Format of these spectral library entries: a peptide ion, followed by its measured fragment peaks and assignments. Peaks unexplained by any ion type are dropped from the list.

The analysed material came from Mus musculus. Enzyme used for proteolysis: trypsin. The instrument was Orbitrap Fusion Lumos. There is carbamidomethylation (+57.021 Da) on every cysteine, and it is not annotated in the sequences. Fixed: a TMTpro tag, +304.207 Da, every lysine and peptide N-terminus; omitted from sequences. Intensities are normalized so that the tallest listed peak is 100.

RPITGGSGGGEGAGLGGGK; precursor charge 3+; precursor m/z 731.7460
244.093,"6" "int GGE"
305.214,"24" "tag ion"
406.750,"4" "b5-NH3++"
451.319,"22" "y1"
461.315,"22" "b1"
508.341,"17" "y2"
544.312,"9" "b9++"
565.363,"30" "y3"
572.823,"14" "b10++"
622.384,"100" "y4"
637.345,"34" "b11++"
654.425,"11" "b3-NH3"
656.847,"8" "b12-H2O++"
671.453,"5" "b3"
729.884,"59" "b14++"
735.468,"8" "y5"
755.470,"6" "b4-NH3"
792.489,"20" "y6"
829.521,"5" "b5"
869.516,"5" "b6-NH3"
945.577,"8" "a7"
973.567,"5" "b7"
1059.622,"8" "a9"
1087.622,"8" "b9"
1116.643,"14" "a10"
1144.636,"7" "b10"
1245.687,"40" "a11"
1273.676,"15" "b11"
1373.744,"30" "a13"
1384.703,"6" "b13-NH3"
1401.741,"42" "b13"
1430.766,"18" "a14"
1458.756,"21" "b14"
Est. probability: 99%